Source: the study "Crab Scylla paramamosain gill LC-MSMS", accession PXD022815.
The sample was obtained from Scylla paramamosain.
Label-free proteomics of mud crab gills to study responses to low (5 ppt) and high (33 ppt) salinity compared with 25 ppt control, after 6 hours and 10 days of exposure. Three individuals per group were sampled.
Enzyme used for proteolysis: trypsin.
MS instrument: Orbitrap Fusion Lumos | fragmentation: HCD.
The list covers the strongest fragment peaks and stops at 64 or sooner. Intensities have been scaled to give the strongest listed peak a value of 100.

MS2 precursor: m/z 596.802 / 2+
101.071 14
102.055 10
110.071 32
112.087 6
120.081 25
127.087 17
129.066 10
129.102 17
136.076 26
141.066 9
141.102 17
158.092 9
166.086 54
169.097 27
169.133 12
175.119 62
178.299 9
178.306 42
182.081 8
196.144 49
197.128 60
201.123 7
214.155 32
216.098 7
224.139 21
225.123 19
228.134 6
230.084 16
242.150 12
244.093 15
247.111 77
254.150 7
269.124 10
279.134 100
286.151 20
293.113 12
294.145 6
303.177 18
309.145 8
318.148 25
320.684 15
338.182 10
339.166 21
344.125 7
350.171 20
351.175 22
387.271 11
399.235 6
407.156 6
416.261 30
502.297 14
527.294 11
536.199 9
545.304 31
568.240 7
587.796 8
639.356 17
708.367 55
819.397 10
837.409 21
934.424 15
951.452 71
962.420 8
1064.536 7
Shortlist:
  QLNEYEIQR | very high, 99%
Mods: none
Elemental formula: C51H81N15O18
Share of listed intensity explained: 41%
Backbone bonds with an ion: 8 of 8
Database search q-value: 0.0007
Taxon: Scylla paramamosain
Fragment matches: a1 at 101.071; E immonium at 102.055; R-NH3 immonium at 112.087; Y immonium at 136.076; y1-NH3 at 158.092; y1 at 175.119; a2 at 214.155; b2-H2O at 224.139; b2-NH3 at 225.123; b2 at 242.150; y2-NH3 at 286.151; y2 at 303.177; b3-H2O at 338.182; b3-NH3 at 339.166; y3-NH3 at 399.235; int(NEY) at 407.156; y3 at 416.261; y4-H2O at 527.294; int(NEYE) at 536.199; y4 at 545.304; prec-H2O^2+ at 587.796; y5 at 708.367; y6-H2O at 819.397; y6 at 837.409; y7-NH3 at 934.424; y7 at 951.452; y8 at 1064.536